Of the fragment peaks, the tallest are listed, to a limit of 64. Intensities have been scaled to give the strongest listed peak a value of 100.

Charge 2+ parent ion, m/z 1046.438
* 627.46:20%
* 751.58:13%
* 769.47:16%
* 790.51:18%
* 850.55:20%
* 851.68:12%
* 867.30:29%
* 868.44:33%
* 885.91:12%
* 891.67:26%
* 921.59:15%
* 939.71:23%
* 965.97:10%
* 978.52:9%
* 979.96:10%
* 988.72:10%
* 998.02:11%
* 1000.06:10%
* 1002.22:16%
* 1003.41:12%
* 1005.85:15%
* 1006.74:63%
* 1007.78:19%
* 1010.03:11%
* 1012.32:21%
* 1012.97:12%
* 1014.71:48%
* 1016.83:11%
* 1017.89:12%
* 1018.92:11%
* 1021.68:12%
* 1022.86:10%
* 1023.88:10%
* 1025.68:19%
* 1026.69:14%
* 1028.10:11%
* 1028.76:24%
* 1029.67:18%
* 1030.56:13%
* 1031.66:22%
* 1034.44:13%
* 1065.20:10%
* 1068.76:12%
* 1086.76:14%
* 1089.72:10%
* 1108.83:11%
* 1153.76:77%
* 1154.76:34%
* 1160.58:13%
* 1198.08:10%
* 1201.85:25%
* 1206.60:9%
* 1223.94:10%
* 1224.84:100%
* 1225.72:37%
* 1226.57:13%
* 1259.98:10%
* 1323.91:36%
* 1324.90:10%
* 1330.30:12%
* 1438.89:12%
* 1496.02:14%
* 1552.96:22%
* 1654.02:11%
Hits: {"YGW[Dioxidation]TGGDVAFDTYFSM[Oxidation]AR": "very likely"}
PTMs: dioxidation on W3 and oxidation on M16
Calculated mass: 2090.8680 Da
Intensity explained: 57%
Backbone bonds with an ion: 11 of 17
Order taken from the database: Y1-W3, F14-R18
Ion assignments:
mz,ion
627.46,y5
790.51,y6
891.67,y7
1006.74,y8
1153.76,y9
1224.84,y10
1323.91,y11
1438.89,y12
1496.02,y13
1552.96,y14
1654.02,y15
769.47,b7
868.44,b8
939.71,b9
1086.76,b10
1201.85,b11
988.72,y8-H2O
751.58,b7-H2O
850.55,b8-H2O
921.59,b9-H2O
1068.76,b10-H2O
851.68,b8-H2O isotope
1007.78,y8 isotope
1154.76,y9 isotope
1225.72,y10 isotope
1324.90,y11 isotope

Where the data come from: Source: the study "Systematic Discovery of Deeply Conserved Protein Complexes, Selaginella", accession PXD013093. The sample analysed here came from Selaginella moellendorffii. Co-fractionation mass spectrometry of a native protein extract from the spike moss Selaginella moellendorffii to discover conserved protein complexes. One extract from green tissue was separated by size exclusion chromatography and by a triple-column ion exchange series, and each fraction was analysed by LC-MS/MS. Sample conditions: run type: fraction series; material: green tissue; extract: native protein extract, size exclusion chromatography; fraction: SEC fraction 23. Proteins were cut into peptides with trypsin. The spectra were recorded on Orbitrap Fusion Lumos. Fragment masses are of low resolution, good to about 0.5 m/z.